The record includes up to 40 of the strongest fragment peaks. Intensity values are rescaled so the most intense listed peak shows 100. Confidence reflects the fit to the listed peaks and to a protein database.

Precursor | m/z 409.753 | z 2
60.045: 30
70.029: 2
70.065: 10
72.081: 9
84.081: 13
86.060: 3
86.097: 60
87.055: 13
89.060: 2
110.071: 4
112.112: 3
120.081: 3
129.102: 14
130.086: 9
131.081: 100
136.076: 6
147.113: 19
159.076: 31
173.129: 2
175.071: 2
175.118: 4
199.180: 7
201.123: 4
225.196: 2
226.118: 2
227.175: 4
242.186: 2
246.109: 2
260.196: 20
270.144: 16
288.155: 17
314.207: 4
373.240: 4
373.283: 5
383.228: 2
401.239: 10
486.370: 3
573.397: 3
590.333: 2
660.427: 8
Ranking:
1) SASSLILK (confidence 99%)
Mods: none; Matched intensity: 85%; Bonds covered: 6 of 7; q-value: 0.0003; Protein: Cell division control protein 24 (CDC24, P11433); Species: Saccharomyces cerevisiae; Neutral mass: 817.491 Da; Residues whose order the peaks leave open: S1-A2
Explained peaks:
60.045: 30 <a1>
70.029: 2 <?>
70.065: 10 <?>
72.081: 9 <?>
84.081: 13 <imm(K-NH3)>
86.060: 3 <?>
86.097: 60 <imm(L/I)>
87.055: 13 <?>
89.060: 2 <?>
110.071: 4 <?>
112.112: 3 <?>
120.081: 3 <?>
129.102: 14 <y1-H2O>
130.086: 9 <y1-NH3>
131.081: 100 <a2>
136.076: 6 <?>
147.113: 19 <y1>
159.076: 31 <b2>
173.129: 2 <SL-CO internal>
175.071: 2 <SS internal>
175.118: 4 <?>
199.180: 7 <LI-CO internal>
201.123: 4 <SL internal>
225.196: 2 <?>
226.118: 2 <?>
227.175: 4 <LI internal>
242.186: 2 <y2-H2O>
246.109: 2 <b3>
260.196: 20 <y2>
270.144: 16 <SSL-H2O internal>
288.155: 17 <SSL internal>
314.207: 4 <SLI internal>
373.240: 4 <?>
373.283: 5 <y3>
383.228: 2 <?>
401.239: 10 <p-NH3++>
486.370: 3 <y4>
573.397: 3 <y5>
590.333: 2 <?>
660.427: 8 <y6>

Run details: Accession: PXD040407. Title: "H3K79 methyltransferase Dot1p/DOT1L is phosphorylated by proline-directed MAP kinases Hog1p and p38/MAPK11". organism=Saccharomyces cerevisiae. Peptides analysed by nano-LC-MS/MS with HCD on an Orbitrap (Q Exactive). Sample conditions: material: purified Dot1p protein (gel band). Digestion was done with trypsin. Source instrument: Q Exactive HF.